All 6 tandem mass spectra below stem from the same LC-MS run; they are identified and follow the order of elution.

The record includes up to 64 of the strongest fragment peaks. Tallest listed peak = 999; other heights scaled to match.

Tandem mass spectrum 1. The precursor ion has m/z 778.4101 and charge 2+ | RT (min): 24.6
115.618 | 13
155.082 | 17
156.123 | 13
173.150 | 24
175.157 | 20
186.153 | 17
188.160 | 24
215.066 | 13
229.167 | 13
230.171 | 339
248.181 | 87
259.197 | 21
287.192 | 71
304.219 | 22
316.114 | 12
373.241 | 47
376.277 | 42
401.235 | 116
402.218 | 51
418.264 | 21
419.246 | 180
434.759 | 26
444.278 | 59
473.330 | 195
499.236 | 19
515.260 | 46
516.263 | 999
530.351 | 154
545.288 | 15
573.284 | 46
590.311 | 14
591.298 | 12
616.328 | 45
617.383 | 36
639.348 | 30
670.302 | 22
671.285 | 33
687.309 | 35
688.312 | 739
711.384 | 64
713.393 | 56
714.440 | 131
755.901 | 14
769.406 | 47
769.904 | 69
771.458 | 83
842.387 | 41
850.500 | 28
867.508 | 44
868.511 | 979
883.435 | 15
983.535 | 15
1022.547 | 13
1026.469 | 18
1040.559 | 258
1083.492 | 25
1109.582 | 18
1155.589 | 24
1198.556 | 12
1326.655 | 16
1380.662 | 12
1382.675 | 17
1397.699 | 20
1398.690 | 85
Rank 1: [TMT6plex]-GNN[Deamidated]GDPGPSGPK[TMT6plex]
P(correct): 0.99
Elemental formula: C60[13C]8H108N16[15N]2O23; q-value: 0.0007
Fragment matches:
ion	m/z
b3	516.26
y7	868.51
b5	688.31
whole tag	230.17
y9	1040.56
y2	473.33
y3	530.35
y5	714.44
b2	401.24
y6	771.46
b1	287.19
prec-NH3++	769.90
a2	373.24
prec-H2O++	769.41
b4	573.28
y1	376.28
b7	842.39
y4	617.38
b5-NH3	671.29
y7-H2O	850.50
y7++	434.76
b10	1083.49
y10	1155.59
b5-H2O	670.30
a1	259.20
b3-NH3	499.24
b9	1026.47
int(PG)	155.08
a4	545.29
y8	983.54
y9-H2O	1022.55

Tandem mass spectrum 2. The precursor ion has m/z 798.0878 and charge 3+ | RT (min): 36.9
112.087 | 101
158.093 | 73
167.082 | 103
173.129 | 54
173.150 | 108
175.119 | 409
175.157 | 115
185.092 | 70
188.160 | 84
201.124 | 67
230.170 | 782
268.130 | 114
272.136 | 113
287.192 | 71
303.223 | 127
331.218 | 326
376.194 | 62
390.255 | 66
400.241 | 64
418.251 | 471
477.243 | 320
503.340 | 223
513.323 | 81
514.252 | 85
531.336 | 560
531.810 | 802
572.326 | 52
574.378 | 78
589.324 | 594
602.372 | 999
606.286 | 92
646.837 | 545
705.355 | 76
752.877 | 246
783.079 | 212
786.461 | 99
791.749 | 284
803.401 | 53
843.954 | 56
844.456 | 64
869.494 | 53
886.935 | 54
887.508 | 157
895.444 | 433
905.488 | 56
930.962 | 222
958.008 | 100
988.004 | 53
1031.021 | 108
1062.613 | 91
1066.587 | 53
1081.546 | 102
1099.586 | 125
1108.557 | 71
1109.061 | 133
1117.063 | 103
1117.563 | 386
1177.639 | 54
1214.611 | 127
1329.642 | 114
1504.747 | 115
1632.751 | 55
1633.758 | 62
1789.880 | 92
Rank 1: [TMT6plex]-TSIAPSTPDDDK[TMT6plex]VETSNR with an M+1 precursor
P(correct): 0.99
Elemental formula: C94[13C]8H169N25[15N]2O38; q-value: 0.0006; Source protein: Scinderin like b (scinlb, A0A669DXB4); Residues: 265-282
Fragment matches:
ion	m/z
b4	602.37
y7++	531.81
whole tag	230.17
y8++	589.32
b3	531.34
y9++	646.84
b2	418.25
y14++	895.44
y1	175.12
b1	331.22
y4	477.24
prec-H2O+++	791.75
y11++	752.88
a3	503.34
y15++	930.96
b7	887.51
b17++	1109.06
a1	303.22
b10	1214.61
b9	1099.59
y11	1504.75
b11	1329.64
y2-NH3	272.14
y17++	1031.02
int(PS-H2O)	167.08
R-NH3 immonium	112.09
b14++	958.01
b6	786.46
y5	606.29
y14	1789.88
y7	1062.61
b3-H2O	513.32
a4	574.38
y6	705.36
y1-NH3	158.09
int(PS)	185.09
int(SI)	201.12
a2	390.26
b12++ iso1	844.46
b2-H2O	400.24
y3	376.19
b12++	843.95
y8	1177.64
int(SI-CO)	173.13
y14-NH3++	886.94
b7-H2O	869.49
y12++	803.40

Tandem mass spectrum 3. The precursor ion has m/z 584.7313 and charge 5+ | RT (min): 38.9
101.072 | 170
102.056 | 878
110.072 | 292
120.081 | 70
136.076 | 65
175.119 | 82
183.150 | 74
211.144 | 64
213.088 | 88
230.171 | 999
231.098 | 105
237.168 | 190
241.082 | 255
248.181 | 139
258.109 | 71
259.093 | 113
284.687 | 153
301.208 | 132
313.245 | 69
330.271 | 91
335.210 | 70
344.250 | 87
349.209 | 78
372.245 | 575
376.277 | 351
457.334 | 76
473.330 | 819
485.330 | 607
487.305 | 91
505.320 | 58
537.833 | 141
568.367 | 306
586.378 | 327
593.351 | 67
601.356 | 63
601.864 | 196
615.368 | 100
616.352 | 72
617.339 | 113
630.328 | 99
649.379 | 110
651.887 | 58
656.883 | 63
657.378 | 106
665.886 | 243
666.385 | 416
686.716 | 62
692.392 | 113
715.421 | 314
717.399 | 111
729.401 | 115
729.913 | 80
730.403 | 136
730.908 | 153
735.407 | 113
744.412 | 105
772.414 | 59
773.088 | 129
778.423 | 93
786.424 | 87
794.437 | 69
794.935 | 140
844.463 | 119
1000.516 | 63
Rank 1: [TMT6plex]-AALTEEEK[TMT6plex]QEEQK[TMT6plex]DEPK[TMT6plex] with an M+1 precursor
P(correct): 0.99
Elemental formula: C115[13C]16H216N26[15N]4O43; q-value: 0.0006; Source protein: Thioredoxin domain-containing protein 5 (TXNDC5, A0A669AZK5); Residues: 289-305
Fragment matches:
ion	m/z
whole tag	230.17
E immonium	102.06
y2	473.33
b3	485.33
b2	372.25
y7++	666.39
y1	376.28
b4	586.38
b5	715.42
b4-H2O	568.37
int(EE-H2O)	241.08
b8++	665.89
y6++	601.86
y2++	237.17
Q immonium	101.07
y8++	730.91
y5++	537.83
y9++	794.94
b1	301.21
b14+++	773.09
b6	844.46
y12+++	735.41
y11+++	692.39
int(EE)	259.09
y4	717.40
y10+++	649.38
b8-NH3++	657.38
int(EEK[TMT6plex]Q)	744.41
int(TE)	231.10
int(EK[TMT6plex]Q)	615.37
y13+++	778.42
int(EK[TMT6plex])	487.31
int(TE-H2O)	213.09
a2	344.25
y9-NH3++	786.42
b9++	729.91
a3	457.33
int(EEK[TMT6plex])	616.35
int(QE)	258.11
b10++	794.44
y6-NH3++	593.35
int(QK[TMT6plex]D)	601.36
b8-H2O++	656.88

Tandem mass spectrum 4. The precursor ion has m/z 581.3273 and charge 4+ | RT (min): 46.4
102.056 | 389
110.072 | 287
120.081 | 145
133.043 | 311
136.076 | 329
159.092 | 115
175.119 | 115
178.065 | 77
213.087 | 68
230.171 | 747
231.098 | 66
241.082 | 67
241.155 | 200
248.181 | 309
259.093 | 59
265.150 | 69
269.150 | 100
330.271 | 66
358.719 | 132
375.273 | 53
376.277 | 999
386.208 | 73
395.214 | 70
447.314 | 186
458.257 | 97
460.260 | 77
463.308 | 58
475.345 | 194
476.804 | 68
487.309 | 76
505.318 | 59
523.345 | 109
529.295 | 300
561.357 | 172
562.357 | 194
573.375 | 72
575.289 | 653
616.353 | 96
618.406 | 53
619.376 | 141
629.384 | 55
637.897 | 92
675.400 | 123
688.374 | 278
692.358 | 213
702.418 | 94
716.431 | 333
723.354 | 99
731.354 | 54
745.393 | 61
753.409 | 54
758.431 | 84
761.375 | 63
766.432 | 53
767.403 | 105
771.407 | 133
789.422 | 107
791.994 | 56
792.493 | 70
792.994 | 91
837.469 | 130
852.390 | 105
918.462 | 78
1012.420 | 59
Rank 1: [TMT6plex]-TEDLTEEEK[TMT6plex]LNNAK[TMT6plex] with an M+1 precursor
P(correct): 0.99
Elemental formula: C91[13C]12H172N21[15N]3O35; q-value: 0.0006; Source protein: Lymphocyte cytosolic protein 1 (L-plastin) (LCP1, A0A669DPK6); Residues: 576-589
Fragment matches:
ion	m/z
y1	376.28
whole tag	230.17
b3	575.29
E immonium	102.06
b4	688.37
y3 iso1	562.36
y2	447.31
y3	561.36
b5-H2O	771.41
y4	675.40
b5	789.42
b9++	767.40
int(EEK[TMT6plex])	616.35
y8++	702.42
y7++	637.90
y9-NH3++	758.43
b6	918.46
b2	460.26
y6++	573.38
int(EEEK[TMT6plex])	745.39
y7-NH3++	629.38

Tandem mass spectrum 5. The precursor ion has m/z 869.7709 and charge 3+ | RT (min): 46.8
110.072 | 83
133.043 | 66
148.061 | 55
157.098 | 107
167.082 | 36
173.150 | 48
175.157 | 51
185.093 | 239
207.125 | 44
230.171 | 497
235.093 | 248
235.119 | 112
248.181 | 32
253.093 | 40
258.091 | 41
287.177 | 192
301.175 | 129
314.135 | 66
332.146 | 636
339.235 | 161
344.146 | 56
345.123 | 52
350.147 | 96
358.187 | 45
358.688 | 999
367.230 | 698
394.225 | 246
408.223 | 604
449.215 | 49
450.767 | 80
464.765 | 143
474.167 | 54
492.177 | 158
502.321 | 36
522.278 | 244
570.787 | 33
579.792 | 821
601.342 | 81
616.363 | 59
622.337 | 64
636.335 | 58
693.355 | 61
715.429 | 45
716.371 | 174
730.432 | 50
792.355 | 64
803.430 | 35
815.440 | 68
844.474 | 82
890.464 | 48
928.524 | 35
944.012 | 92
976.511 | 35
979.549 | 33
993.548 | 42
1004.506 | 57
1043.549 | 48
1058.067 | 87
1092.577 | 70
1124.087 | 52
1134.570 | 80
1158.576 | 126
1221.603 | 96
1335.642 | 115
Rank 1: [TMT6plex]-HPHDVIDDINSGK[TMT6plex]VEC[Carbamidomethyl]PSE with an M+1 precursor
P(correct): 0.99
Elemental formula: C105[13C]8H178N28[15N]2O38S; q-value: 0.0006; Source protein: Large ribosomal subunit protein uL11 (RPL12, A0A669B1F1); Residues: 147-165
Fragment matches:
ion	m/z
b4++	358.69
b8++	579.79
b1	367.23
y3	332.15
b5++	408.22
whole tag	230.17
y2	235.09
b7++	522.28
int(PS)	185.09
b4	716.37
a1	339.24
y4	492.18
b6++	464.77
b3++	301.18
b8	1158.58
y10	1335.64
int(PH)	235.12
int(PS-CO)	157.10
int(PHD)	350.15
y9	1221.60
b13++	944.01
b15++	1058.07
H immonium	110.07
b3	601.34
y8	1134.57
b5	815.44
C(cam) immonium	133.04
y3-H2O	314.14
b10++	693.36
int(NSGK[TMT6plex])	616.36
b9++	636.34
int(IDD)	344.15
y1	148.06
y4-H2O	474.17
int(C[Carbamidomethyl]PS)	345.12
int(PHDV)	449.22
b7	1043.55
int(PH-CO)	207.13
b14++	993.55
int(C[Carbamidomethyl]P)	258.09
int(HD)	253.09
int(PS-H2O)	167.08
int(SGK[TMT6plex])	502.32
b6	928.52
b8-H2O++	570.79

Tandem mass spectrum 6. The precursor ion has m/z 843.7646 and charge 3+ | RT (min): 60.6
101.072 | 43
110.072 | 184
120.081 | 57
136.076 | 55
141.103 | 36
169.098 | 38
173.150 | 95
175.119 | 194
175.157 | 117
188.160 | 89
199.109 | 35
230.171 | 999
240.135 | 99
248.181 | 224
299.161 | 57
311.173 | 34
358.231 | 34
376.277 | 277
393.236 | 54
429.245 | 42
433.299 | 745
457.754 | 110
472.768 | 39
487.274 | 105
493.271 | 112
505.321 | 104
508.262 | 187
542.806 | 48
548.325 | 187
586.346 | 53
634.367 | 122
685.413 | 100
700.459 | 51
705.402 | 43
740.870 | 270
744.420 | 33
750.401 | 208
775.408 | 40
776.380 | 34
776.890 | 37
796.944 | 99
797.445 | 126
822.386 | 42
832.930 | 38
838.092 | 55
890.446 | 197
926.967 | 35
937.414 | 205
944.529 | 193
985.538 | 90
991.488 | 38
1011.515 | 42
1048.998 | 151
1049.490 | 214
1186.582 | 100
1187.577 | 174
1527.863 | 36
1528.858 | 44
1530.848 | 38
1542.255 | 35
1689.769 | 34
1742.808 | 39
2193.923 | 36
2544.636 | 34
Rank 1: [TMT6plex]-YDNAEDAK[TMT6plex]DALDAMN[Deamidated]GK[TMT6plex]
P(correct): 0.99
Elemental formula: C99[13C]12H176N23[15N]3O38S; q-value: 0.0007; Source protein: Cold inducible RNA binding protein a (cirbpa, I3JV94); Residues: 53-69
Fragment matches:
ion	m/z
whole tag	230.17
y2	433.30
y1	376.28
b9++	740.87
y5	750.40
b6	937.41
b12++	890.45
b2	508.26
y3	548.33
b15++	1049.00
y11++ iso1	797.45
y11++	796.94
Y immonium	136.08
prec-NH3+++	838.09
b1	393.24
b5	822.39
y15++	1011.52
b14++	991.49
b11++	832.93

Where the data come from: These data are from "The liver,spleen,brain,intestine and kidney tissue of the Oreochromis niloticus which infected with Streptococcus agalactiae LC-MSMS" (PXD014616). The material is from Oreochromis niloticus niloticus. Recorded for this sample: fraction: 5. Peptides were produced with trypsin as the protease. The fragmentation method was HCD, and the measurements were made on Q Exactive.